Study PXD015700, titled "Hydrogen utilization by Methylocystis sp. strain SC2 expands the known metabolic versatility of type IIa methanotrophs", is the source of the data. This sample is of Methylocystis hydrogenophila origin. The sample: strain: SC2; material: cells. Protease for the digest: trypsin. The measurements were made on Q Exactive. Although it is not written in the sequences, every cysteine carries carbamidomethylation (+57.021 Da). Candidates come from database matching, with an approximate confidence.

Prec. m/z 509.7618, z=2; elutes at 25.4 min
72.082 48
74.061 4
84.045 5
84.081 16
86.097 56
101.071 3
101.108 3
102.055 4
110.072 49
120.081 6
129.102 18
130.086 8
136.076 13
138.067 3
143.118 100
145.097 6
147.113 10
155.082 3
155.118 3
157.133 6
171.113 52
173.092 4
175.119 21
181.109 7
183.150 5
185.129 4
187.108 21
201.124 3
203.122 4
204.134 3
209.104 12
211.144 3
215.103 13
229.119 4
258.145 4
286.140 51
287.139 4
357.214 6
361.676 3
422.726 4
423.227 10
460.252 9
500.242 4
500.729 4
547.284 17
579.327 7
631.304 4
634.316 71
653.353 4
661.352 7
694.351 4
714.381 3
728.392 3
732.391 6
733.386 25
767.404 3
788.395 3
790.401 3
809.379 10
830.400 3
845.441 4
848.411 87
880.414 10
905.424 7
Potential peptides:
* AVDVSSGVER - 0.99
PTMs: none
Chemical formula: C41H71N13O17
Mass error: -0.0 ppm
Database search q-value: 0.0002
Residues the ladder does not order: A1-V2, G7-E9
Annotation:
72.082 48 V immonium
74.061 4 ?
84.045 5 E-H2O immonium
84.081 16 ?
86.097 56 ?
101.071 3 ?
101.108 3 ?
102.055 4 E immonium
110.072 49 ?
120.081 6 ?
129.102 18 ?
130.086 8 ?
136.076 13 ?
138.067 3 ?
143.118 100 a2
145.097 6 ?
147.113 10 ?
155.082 3 ?
155.118 3 ?
157.133 6 ?
171.113 52 b2
173.092 4 ?
175.119 21 y1
181.109 7 ?
183.150 5 ?
185.129 4 ?
187.108 21 VS internal
201.124 3 VE-CO internal
203.122 4 ?
204.134 3 ?
209.104 12 ?
211.144 3 ?
215.103 13 VD internal
229.119 4 VE internal
258.145 4 a3
286.140 51 b3
287.139 4 y2-NH3
357.214 6 ?
361.676 3 ?
422.726 4 ?
423.227 10 ?
460.252 9 y4
500.242 4 ?
500.729 4 ?
547.284 17 y5
579.327 7 ?
631.304 4 ?
634.316 71 y6
653.353 4 ?
661.352 7 ?
694.351 4 ?
714.381 3 ?
728.392 3 ?
732.391 6 ?
733.386 25 y7
767.404 3 ?
788.395 3 ?
790.401 3 ?
809.379 10 ?
830.400 3 y8-H2O
845.441 4 ?
848.411 87 y8
880.414 10 ?
905.424 7 ?